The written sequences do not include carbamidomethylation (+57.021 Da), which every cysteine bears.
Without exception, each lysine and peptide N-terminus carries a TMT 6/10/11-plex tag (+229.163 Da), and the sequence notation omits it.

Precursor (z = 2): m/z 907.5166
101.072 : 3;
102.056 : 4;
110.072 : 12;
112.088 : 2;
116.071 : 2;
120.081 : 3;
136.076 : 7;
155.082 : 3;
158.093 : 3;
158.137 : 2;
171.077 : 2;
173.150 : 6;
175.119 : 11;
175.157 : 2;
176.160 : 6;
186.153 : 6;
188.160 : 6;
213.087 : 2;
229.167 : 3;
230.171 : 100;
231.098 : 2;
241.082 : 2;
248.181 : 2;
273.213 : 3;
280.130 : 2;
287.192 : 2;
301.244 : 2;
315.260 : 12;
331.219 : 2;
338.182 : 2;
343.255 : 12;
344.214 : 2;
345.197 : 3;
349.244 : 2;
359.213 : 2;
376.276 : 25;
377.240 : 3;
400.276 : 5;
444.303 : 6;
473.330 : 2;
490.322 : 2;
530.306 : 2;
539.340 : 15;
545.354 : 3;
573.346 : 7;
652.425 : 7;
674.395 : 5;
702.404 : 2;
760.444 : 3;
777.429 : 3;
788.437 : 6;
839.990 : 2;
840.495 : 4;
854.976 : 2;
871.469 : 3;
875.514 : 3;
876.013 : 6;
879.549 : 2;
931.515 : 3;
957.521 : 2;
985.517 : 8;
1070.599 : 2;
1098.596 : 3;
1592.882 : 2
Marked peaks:
376.276 → y1 +K
539.340 → y2 +Y
652.425 → y3 +I
879.549 → y5 +NI
343.255 → b1 +I
444.303 → b2 +T
573.346 → b3 +E
674.395 → b4 +T
788.437 → b5 +N
871.469 → b6-CH4SO
985.517 → b7-CH4SO
1098.596 → b8-CH4SO
315.260 → a1
545.354 → a3
760.444 → a5
875.514 → precursor-CH4SO(2+)
102.056 → imm. E
136.076 → imm. Y
230.171 → tag ion
876.013 → precursor-CH4SO(2+) 13C
Ranking:
1) ITETNM[Oxidation]NIIYK - 0.99
Modified residues: oxidation on M6
Formula: C75[13C]8H138N16[15N]2O24S
Precursor error: +6.9 ppm
Share of listed intensity explained: 63%
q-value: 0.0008
Protein: Mitochondrial calcium uniporter regulator 1 (Mcur1, Q9CXD6)
Residues: 176-186
Taxon: Mus musculus
Residues the ladder does not order: N7-I8

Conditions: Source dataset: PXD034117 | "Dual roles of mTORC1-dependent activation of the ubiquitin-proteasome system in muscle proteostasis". The sample was sourced from Mus musculus. Digested with trypsin. Mass spectrometer used: Q Exactive HF.